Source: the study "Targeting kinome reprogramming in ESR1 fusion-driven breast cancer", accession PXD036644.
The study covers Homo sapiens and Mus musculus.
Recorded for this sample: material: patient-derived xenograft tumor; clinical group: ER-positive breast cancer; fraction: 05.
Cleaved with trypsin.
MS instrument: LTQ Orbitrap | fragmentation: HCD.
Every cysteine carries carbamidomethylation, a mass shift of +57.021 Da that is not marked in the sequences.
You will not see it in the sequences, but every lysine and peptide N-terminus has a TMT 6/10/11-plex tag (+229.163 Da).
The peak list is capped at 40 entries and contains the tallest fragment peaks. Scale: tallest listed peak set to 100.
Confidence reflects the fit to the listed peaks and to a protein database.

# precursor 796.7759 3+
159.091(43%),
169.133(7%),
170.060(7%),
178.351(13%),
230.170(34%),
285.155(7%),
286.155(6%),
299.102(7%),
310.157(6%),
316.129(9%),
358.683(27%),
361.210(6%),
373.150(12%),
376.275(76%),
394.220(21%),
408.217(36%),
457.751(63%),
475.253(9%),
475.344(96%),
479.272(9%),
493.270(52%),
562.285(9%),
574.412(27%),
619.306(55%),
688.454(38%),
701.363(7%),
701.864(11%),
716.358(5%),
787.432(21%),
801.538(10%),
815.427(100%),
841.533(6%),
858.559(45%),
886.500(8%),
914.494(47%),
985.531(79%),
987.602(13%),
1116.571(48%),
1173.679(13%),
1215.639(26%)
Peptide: MNSGPVVAMVWEGLNVVK
Confidence: confident, 99%
Alternatives: none
Elemental formula: C102[13C]8H180N24[15N]2O28S2
Mass error: -2.2 ppm
Share of listed intensity explained: 76%
Cleavages seen: 17 of 17
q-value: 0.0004
Specificity: one end was not made by the enzyme
Residues the ladder does not order: none
Annotation: 159.091 is imm(W), 230.170 is intact tag, 285.155 is internal GLN, 286.155 is internal VW, 316.129 is internal WE, 361.210 is b1, 373.150 is internal WEG, 376.275 is y1, 475.253 is b2, 475.344 is y2, 562.285 is b3, 574.412 is y3, 619.306 is b4, 688.454 is y4, 716.358 is b5, 787.432 is a6, 801.538 is y5, 815.427 is b6, 841.533 is y6-NH3, 858.559 is y6, 886.500 is a7, 914.494 is b7, 985.531 is b8, 987.602 is y7, 1116.571 is b9, 1173.679 is y8, 1215.639 is b10